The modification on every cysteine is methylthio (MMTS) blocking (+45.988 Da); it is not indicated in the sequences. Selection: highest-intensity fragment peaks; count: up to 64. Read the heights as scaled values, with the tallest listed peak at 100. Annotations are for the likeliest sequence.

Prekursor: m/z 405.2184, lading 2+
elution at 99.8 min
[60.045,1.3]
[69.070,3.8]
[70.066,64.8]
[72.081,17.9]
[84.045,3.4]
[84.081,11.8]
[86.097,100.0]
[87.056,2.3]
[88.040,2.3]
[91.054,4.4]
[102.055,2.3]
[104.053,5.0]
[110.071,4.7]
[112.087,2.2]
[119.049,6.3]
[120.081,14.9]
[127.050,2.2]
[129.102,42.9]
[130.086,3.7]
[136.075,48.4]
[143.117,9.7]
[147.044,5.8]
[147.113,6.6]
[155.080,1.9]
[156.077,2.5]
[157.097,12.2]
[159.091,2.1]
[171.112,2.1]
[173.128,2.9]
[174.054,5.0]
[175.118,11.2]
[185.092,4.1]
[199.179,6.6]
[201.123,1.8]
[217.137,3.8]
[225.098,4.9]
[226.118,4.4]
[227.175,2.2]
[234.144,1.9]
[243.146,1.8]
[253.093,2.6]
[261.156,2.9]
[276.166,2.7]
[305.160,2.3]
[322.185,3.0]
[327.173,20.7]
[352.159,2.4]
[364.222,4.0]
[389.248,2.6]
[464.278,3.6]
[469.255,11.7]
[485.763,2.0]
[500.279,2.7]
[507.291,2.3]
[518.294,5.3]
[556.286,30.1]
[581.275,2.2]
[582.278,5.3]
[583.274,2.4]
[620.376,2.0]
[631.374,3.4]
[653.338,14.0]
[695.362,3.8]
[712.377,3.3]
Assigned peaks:
* 70.066 = immonium P
* 129.102 = a_2
* 556.286 = y_4
* 327.173 = y_5++
* 72.081 = immonium V
* 120.081 = immonium F
* 653.338 = y_5
* 157.097 = b_2
* 469.255 = y_3
* 175.118 = y_1
* 185.092 = internal PS
* 322.185 = y_2
* 305.160 = y_2-NH3
* 112.087 = immonium R-NH3
* 60.045 = immonium S
Proposed peptide: GVPSFFR, probability 0.99
Mods: none | Chemical formula: C39H56N10O9 | Bonds covered: 5 of 6 | Observed mass: 808.422 Da | Order taken from the database: G1-V2

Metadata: Sample from Saccharomyces cerevisiae. Recorded for this sample: material: whole cell lysate, affinity pulldown eluate; medium: YPD; time: mid-exponential phase. Enzyme: trypsin. Spectrometer: Q Exactive.